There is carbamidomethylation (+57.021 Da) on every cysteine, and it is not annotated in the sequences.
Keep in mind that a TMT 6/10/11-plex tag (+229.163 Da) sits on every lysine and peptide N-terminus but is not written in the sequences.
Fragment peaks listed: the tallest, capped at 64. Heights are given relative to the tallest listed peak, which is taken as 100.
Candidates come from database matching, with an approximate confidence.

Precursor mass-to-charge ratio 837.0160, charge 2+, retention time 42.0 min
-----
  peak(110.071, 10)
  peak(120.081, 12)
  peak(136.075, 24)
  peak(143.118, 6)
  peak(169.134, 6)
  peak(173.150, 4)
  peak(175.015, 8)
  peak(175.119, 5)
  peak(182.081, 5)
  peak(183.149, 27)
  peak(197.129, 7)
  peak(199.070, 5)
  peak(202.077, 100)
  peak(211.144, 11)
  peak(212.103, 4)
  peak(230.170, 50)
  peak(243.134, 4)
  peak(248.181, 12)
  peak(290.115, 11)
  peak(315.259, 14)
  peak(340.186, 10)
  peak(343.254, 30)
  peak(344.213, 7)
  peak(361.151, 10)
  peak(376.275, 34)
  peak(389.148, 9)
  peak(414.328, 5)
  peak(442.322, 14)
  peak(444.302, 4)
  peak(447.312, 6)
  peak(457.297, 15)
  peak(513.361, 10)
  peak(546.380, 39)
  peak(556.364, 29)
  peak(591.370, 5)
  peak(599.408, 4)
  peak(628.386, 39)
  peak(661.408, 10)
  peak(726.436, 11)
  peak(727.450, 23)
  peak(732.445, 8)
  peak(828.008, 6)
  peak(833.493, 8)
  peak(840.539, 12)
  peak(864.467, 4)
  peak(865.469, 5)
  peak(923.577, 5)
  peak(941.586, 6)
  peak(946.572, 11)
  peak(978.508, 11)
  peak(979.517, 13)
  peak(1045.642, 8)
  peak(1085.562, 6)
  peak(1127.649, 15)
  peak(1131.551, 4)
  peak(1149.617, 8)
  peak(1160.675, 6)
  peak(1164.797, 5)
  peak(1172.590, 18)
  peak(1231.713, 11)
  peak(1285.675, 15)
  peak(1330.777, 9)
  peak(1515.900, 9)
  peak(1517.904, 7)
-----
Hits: {"LVADVLTAN[Deamidated]GIK": "99%"}
Elemental formula: C70[13C]8H135N15[15N]2O22; Monoisotopic mass: 1672.0177 Da; Explained intensity: 44%; Cleavages seen: 10 of 11; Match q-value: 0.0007; Precursor neutral mass: 1672.017 Da
Fragment annotation: 230.170 = tag ion, 315.259 = a1, 343.254 = b1, 376.275 = y1, 414.328 = a2, 442.322 = b2, 513.361 = b3, 546.380 = y3, 628.386 = b4, 661.408 = y4, 727.450 = b5, 732.445 = y5, 828.008 = p-H2O++, 833.493 = y6, 840.539 = b6, 923.577 = b7-H2O, 941.586 = b7, 946.572 = y7, 1045.642 = y8, 1127.649 = b9, 1160.675 = y9, 1231.713 = y10, 1330.777 = y11

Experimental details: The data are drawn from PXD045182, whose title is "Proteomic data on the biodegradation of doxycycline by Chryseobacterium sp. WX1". The origin of the sample is Chryseobacterium sp. P567. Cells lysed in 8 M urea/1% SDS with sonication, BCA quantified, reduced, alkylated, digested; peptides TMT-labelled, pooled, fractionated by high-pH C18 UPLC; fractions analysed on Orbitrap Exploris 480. Conditions of this sample: strain: WX1; material: cells; time: 24 h; medium: doxycycline degradation medium. Protease for the digest: trypsin. Peptides were fragmented with HCD and the spectra were recorded on Orbitrap Exploris 480.